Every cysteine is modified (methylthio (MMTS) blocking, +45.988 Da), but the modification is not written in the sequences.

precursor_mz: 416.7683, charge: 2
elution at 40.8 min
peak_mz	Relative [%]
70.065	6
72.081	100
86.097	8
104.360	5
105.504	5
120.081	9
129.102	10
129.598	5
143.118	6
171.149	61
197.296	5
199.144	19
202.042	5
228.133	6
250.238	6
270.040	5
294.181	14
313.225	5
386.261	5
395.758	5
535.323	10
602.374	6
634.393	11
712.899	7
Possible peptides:
1. VVVAGLFK (prob. 90%)
Modifications: none
Formula: C41H69N9O9
Precursor mass error: +0.3 ppm
Backbone bonds with an ion: 3 of 7
Taxon: Diaphorina citri
Precursor neutral mass: 831.522 Da
Explained peaks: V immonium 72.08, L/I immonium 86.10, F immonium 120.08, y1-18 129.10, a2 171.15, b2 199.14, int VAG 228.13, y2 294.18, y5 535.32, y6 634.39

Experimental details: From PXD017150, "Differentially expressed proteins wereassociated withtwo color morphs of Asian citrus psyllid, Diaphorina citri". The sample was taken from Diaphorina citri. For digestion, trypsin was used. Instrument for these spectra: Q Exactive.